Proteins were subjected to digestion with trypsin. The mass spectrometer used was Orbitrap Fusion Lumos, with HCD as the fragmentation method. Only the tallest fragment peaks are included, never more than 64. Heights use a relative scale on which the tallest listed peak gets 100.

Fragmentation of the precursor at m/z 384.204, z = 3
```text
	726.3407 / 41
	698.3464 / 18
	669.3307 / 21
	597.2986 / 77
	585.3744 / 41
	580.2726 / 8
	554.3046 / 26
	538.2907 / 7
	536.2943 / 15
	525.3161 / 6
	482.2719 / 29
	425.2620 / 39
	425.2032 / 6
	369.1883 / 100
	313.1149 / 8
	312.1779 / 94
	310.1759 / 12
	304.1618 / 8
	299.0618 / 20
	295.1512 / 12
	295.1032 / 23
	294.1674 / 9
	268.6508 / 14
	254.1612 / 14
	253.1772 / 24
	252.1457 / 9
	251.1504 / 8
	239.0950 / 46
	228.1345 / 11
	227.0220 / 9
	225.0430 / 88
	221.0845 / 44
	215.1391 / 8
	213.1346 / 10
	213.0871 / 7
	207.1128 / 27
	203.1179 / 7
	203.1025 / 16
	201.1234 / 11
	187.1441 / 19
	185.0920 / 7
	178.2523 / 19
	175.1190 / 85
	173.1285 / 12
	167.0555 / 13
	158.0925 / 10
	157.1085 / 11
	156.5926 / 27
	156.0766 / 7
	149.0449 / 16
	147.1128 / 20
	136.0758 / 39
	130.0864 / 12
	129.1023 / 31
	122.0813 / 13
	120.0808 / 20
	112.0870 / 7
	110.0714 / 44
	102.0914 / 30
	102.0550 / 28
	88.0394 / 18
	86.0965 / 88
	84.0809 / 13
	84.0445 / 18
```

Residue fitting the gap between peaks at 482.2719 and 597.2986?
The separation is 115.0267, consistent with aspartate (D) at residue mass 115.0269.

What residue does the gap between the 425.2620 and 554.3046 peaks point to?
gap=129.0426; residue=glutamate (E); residue mass=129.0426

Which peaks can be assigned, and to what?
175.1190	y1
312.1779	y2
156.5926	y2++
425.2620	y3
213.1346	y3++
554.3046	y4
669.3307	y5
254.1612	b2
369.1883	b3
482.2719	b4
597.2986	b5
726.3407	b6
157.1085	y1-H2O
158.0925	y1-NH3
294.1674	y2-H2O
295.1512	y2-NH3
536.2943	y4-H2O
268.6508	y4-H2O++
580.2726	b5-NH3
698.3464	a6
185.0920	int. PD-CO
213.0871	int. PD
251.1504	int. IH
84.0445	immonium E-H2O
86.0965	immonium L/I
88.0394	immonium D
102.0550	immonium E
110.0714	immonium H
112.0870	immonium R-NH3

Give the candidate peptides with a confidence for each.
RPDLDEIHR
Confidence in the match: almost certain, 99%
Other contenders: none

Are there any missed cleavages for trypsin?
No missed cleavages.

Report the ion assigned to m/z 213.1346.
Identity of m/z 213.1346: y3++ - the last 3 residues (IHR), charge 2+.

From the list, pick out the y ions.
y1, y2, y3, y4 and y5.